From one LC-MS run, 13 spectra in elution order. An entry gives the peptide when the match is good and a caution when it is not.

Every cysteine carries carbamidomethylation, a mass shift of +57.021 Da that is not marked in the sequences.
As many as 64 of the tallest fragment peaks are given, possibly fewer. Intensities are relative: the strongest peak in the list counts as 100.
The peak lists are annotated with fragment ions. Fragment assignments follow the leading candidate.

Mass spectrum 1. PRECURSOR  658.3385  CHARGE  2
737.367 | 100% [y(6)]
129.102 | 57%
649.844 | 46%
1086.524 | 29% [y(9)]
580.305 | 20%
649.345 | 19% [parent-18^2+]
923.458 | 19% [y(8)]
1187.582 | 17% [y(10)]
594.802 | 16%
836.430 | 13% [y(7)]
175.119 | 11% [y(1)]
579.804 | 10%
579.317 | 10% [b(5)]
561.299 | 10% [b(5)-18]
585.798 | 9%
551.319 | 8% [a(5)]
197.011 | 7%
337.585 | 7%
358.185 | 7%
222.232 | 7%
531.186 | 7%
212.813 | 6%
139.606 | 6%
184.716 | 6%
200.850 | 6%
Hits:
- KTYSVPAHQER (99%)
Calculated monoisotopic mass: 1314.6680 Da; Bond coverage: 6 of 10; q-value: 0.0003; Protein: Holocytochrome c-type synthase (HCCS, P53701)

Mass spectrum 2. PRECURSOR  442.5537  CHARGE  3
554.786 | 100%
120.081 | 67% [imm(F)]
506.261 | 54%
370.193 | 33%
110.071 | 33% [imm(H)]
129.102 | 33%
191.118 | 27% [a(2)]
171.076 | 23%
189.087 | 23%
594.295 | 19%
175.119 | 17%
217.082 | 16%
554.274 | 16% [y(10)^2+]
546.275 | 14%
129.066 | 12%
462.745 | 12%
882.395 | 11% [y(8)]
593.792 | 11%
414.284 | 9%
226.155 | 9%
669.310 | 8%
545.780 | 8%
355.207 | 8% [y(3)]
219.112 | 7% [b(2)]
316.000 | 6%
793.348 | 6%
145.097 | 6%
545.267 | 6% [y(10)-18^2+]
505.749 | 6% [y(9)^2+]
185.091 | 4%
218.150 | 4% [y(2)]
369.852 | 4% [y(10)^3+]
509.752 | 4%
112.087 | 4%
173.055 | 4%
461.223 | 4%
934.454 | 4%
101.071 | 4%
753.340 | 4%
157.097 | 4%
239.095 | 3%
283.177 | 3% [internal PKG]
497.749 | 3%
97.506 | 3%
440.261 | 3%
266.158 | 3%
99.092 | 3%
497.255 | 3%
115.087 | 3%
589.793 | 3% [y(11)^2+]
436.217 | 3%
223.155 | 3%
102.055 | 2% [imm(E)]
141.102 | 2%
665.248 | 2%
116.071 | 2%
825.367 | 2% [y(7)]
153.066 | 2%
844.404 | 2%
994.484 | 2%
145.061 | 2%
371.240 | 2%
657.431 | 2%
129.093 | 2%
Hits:
- FAPKGPEEDHKA (99%)
Calculated monoisotopic mass: 1324.6412 Da; Bond coverage: 7 of 11; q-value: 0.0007; Protein: Ubiquinol-cytochrome c reductase complex assembly factor 2 (UQCC2, Q9BRT2)

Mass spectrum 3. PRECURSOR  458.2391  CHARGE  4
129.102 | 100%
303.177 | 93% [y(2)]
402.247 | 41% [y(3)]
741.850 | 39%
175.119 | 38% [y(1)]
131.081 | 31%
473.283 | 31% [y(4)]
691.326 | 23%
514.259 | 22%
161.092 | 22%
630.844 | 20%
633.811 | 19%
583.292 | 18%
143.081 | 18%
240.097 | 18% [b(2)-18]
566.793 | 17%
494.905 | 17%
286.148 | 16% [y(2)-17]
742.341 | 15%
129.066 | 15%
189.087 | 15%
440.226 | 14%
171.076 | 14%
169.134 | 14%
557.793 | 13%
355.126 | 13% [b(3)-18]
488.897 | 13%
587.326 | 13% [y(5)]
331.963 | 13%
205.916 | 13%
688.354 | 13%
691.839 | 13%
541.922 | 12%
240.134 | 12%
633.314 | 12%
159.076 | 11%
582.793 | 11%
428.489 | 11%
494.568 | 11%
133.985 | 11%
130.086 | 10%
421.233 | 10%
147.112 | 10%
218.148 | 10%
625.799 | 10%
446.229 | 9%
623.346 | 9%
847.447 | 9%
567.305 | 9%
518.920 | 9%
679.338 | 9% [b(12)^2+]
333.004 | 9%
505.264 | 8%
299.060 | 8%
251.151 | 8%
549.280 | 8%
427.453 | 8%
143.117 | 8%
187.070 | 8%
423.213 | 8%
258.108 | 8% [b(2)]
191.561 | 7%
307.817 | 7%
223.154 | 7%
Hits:
- EQDTKKEPVSTNAVQR (90%)
Calculated monoisotopic mass: 1828.9279 Da; Bond coverage: 6 of 15; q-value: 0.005; Protein: Pseudouridylate synthase RPUSD4, mitochondrial (RPUSD4, Q96CM3)

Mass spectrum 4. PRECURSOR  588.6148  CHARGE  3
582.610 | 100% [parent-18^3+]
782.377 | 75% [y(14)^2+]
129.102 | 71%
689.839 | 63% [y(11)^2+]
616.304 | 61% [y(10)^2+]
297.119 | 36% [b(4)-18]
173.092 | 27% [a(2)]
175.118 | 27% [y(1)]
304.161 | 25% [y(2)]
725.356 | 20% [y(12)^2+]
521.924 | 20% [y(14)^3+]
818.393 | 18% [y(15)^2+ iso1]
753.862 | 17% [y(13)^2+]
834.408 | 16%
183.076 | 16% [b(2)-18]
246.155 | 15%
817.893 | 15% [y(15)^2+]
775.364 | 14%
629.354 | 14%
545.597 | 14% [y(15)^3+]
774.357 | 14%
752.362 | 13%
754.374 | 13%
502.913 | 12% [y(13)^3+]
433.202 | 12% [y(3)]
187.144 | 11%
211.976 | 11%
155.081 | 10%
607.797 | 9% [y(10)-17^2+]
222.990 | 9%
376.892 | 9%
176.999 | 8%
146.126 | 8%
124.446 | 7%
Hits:
- EAGGAFGKREQAEEER (99%)
Calculated monoisotopic mass: 1762.8234 Da; Bond coverage: 9 of 15; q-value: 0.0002; Protein: ATPase inhibitor, mitochondrial (ATP5IF1, Q9UII2)

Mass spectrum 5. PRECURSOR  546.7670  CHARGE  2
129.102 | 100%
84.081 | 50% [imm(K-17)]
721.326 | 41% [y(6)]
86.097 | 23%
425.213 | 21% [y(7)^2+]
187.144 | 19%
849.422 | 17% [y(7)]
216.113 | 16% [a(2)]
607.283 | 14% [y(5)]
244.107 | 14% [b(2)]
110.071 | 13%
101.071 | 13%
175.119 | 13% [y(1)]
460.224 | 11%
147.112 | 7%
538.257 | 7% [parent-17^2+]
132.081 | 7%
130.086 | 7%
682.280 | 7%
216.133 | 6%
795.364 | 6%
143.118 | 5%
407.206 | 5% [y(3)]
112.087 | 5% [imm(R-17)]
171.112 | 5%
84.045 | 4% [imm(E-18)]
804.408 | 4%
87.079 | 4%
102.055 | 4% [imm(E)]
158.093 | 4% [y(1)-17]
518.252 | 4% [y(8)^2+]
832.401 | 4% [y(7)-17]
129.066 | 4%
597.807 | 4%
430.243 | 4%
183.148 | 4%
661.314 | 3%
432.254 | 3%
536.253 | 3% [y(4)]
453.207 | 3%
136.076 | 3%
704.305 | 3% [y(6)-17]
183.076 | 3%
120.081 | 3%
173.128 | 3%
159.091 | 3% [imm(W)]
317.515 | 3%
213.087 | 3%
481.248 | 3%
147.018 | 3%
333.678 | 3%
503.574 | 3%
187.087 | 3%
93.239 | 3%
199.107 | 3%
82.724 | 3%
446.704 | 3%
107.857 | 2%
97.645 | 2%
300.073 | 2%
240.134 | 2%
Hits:
- GWKNAEMTR (99%)
Calculated monoisotopic mass: 1091.5182 Da; Bond coverage: 7 of 8; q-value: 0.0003; Protein: Mitochondrial inner membrane protein OXA1L (OXA1L, Q15070)

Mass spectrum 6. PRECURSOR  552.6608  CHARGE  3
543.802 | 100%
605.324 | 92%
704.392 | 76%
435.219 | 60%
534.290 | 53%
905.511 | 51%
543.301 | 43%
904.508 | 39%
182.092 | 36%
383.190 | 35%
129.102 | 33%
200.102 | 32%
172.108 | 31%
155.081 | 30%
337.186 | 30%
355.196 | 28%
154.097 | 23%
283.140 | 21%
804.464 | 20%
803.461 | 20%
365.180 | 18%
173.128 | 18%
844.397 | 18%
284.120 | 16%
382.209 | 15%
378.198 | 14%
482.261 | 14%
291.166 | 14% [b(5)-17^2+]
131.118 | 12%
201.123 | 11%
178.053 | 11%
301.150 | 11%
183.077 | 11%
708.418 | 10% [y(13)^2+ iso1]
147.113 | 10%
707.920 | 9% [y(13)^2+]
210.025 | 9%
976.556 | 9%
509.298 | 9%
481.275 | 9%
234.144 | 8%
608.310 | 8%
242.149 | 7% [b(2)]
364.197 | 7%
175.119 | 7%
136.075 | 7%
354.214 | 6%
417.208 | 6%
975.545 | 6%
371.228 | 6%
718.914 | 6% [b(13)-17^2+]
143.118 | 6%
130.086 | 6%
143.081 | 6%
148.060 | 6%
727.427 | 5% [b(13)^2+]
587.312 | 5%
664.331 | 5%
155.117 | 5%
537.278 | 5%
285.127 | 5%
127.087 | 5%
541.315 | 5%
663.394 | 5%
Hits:
- LQDKLAATQKKLDLA (60%)

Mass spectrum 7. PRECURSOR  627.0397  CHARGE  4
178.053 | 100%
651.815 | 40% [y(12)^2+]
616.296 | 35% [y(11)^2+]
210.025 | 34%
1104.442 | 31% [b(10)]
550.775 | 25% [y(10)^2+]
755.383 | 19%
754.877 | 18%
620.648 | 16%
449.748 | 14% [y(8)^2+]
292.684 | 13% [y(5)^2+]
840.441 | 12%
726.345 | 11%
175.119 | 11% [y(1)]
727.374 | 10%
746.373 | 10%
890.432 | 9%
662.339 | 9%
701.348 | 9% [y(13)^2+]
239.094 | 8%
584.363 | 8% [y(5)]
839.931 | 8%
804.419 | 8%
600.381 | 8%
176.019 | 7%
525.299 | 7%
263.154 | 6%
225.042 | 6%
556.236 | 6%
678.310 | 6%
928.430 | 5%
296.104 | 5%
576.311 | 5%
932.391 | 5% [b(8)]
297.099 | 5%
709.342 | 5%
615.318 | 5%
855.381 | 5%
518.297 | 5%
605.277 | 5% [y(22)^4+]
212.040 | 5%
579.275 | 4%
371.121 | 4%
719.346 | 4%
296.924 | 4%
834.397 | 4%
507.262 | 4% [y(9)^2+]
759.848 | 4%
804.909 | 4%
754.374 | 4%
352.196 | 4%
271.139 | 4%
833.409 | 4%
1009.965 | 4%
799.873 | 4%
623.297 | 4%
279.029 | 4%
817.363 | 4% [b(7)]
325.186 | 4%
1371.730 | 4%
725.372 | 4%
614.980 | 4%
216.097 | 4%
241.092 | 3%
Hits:
- SSRLEEDDGDVAMSDAQDGPRVR (90%)
Calculated monoisotopic mass: 2504.1198 Da; Bond coverage: 11 of 22; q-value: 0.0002; Protein: Nuclear RNA export factor 1 (NXF1, Q9UBU9)

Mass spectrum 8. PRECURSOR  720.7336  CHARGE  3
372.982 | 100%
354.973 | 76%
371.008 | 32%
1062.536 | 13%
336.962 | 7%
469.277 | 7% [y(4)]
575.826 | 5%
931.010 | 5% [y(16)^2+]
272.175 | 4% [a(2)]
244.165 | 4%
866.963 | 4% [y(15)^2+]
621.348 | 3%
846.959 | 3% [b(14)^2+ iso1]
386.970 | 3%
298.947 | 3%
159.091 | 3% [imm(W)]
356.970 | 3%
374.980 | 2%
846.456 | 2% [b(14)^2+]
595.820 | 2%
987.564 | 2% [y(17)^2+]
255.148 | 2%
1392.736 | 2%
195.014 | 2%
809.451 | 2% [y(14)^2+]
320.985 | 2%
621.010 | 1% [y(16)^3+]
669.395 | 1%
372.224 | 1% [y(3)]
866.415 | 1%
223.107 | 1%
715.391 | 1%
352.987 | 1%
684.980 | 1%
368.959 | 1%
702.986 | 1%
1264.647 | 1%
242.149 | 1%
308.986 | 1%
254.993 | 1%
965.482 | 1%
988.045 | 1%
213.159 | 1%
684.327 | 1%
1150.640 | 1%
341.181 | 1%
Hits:
- WLKDQELSPREPVLPPQK (90%)
Calculated monoisotopic mass: 2159.1739 Da; Bond coverage: 6 of 17; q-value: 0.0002; Protein: NADH dehydrogenase [ubiquinone] 1 beta subcomplex subunit 6 (NDUFB6, O95139)

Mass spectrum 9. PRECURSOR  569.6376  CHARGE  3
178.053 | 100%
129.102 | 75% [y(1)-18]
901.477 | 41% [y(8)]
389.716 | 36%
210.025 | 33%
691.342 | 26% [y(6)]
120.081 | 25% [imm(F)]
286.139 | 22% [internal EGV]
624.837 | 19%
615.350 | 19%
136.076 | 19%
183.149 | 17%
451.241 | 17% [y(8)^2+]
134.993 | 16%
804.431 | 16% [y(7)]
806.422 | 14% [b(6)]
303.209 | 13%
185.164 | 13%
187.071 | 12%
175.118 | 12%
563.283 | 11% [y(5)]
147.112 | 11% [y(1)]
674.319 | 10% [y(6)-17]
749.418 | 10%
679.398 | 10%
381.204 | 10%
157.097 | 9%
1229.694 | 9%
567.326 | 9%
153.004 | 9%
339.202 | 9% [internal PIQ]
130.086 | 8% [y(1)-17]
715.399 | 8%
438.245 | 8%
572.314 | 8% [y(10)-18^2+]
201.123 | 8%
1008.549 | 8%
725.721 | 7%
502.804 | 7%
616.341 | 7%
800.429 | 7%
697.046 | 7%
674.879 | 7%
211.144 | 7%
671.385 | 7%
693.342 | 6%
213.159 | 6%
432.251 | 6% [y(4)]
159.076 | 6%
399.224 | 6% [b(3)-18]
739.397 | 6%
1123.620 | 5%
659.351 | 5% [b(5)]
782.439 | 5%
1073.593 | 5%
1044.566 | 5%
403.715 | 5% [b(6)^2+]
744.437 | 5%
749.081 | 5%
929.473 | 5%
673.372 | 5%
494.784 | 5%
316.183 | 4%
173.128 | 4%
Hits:
- KCKELFPIQMEGVK (99%)
Calculated monoisotopic mass: 1705.8895 Da; Bond coverage: 7 of 13; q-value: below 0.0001; Protein: Mitochondrial import receptor subunit TOM40 homolog (TOMM40, O96008)

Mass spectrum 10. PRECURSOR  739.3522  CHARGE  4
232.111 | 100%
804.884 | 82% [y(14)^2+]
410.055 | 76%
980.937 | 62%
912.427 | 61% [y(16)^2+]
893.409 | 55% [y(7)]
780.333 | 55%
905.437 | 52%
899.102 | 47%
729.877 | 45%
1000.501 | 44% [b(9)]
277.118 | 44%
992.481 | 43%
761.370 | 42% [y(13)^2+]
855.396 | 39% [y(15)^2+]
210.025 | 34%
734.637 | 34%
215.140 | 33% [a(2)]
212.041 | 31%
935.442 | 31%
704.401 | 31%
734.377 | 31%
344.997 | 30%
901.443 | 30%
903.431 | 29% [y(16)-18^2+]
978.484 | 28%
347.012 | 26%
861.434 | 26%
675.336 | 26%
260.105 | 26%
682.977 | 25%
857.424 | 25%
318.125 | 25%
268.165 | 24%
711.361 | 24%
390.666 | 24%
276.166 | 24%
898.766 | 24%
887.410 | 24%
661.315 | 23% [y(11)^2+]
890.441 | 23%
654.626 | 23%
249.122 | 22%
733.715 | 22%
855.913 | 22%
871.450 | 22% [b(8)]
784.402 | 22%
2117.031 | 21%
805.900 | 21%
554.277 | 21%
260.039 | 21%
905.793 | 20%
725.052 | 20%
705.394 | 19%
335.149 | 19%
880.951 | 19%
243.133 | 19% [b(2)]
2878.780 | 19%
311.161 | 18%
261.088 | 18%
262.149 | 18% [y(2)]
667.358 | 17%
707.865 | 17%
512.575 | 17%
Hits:
- LENARLSSEMNTSTVNSAREELMESR (90%)
Calculated monoisotopic mass: 2953.3869 Da; Bond coverage: 10 of 25; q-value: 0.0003

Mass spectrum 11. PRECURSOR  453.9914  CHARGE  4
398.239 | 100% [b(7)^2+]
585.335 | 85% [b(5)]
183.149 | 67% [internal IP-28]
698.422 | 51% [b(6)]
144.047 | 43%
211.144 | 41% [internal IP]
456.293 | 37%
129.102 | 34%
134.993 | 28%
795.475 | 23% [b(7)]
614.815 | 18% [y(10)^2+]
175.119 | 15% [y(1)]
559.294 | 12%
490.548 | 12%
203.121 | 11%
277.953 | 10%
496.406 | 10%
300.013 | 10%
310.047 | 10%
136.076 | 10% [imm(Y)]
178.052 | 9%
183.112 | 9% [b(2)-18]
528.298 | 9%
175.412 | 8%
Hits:
- ISDLRIPPNWYPDAR (85%)
Calculated monoisotopic mass: 1811.9319 Da; Bond coverage: 4 of 14; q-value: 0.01; Protein: ATP-dependent RNA helicase SUPV3L1, mitochondrial (SUPV3L1, Q8IYB8)

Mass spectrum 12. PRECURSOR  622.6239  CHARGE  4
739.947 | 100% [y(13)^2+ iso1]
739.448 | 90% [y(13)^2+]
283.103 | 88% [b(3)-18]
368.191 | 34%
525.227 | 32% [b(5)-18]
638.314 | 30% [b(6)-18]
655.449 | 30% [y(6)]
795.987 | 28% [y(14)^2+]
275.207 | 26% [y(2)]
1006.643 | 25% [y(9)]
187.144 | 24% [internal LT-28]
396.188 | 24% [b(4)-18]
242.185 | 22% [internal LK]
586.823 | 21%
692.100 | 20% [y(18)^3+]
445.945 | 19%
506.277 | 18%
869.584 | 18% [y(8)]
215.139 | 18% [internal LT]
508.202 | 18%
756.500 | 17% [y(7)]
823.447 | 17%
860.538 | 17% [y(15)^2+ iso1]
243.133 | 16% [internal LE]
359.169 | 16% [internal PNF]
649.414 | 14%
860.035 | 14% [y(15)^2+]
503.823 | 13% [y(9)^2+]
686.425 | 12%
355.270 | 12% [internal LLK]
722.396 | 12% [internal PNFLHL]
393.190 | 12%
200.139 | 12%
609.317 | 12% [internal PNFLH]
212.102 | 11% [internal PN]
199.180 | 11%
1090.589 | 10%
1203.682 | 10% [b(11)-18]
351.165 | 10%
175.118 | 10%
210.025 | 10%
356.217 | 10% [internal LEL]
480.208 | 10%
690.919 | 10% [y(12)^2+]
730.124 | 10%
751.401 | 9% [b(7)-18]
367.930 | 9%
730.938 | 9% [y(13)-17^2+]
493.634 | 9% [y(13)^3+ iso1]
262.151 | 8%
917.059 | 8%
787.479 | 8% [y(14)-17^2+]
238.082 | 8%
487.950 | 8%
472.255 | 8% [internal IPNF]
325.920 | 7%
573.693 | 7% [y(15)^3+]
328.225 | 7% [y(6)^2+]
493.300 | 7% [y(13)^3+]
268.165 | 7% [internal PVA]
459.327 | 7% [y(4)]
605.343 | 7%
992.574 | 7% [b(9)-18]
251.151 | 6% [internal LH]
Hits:
- EGNLELLKIPNFLHLTPVAIKK (99%)
Calculated monoisotopic mass: 2486.4625 Da; Bond coverage: 11 of 21; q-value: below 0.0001; Protein: Small ribosomal subunit protein mS35 (MRPS35, P82673)

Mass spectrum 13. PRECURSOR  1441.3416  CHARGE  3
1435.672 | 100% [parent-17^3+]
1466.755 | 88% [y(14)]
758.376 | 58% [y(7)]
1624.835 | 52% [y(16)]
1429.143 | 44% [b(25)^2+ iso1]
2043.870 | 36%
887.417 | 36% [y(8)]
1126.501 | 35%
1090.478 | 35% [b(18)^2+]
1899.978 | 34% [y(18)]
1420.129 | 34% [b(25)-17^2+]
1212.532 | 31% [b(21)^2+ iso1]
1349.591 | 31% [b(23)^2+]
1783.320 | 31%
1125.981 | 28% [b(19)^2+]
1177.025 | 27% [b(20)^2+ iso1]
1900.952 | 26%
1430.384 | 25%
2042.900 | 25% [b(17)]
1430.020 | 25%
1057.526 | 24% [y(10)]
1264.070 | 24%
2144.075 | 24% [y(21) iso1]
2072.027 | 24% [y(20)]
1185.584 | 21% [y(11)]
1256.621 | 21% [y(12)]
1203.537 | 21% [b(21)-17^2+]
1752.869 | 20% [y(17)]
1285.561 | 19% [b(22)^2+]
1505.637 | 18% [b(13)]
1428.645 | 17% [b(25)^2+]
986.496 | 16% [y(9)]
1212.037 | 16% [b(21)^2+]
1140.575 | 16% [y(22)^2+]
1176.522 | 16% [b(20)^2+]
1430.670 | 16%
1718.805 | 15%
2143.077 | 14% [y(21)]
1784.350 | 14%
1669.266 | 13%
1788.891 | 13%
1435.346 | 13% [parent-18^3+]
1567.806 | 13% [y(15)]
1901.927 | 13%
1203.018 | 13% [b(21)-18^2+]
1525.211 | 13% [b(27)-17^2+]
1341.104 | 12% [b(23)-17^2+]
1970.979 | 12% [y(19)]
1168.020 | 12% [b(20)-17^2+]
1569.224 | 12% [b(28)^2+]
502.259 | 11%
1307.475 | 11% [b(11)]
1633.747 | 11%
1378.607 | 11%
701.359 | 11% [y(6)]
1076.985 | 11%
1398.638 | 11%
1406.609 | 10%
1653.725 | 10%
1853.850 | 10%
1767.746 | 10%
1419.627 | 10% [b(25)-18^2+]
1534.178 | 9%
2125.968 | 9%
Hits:
- EMQENDASMRDVVFNYLHATAFQGTPLAQAVEGPSENVR (90%)
Calculated monoisotopic mass: 4321.0168 Da; Bond coverage: 18 of 38; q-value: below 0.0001; Protein: Cytochrome b-c1 complex subunit 1, mitochondrial (UQCRC1, P31930)

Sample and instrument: Species in the dataset: Homo sapiens and Mus musculus. Digest: trypsin. The experiment used Q Exactive as its mass spectrometer.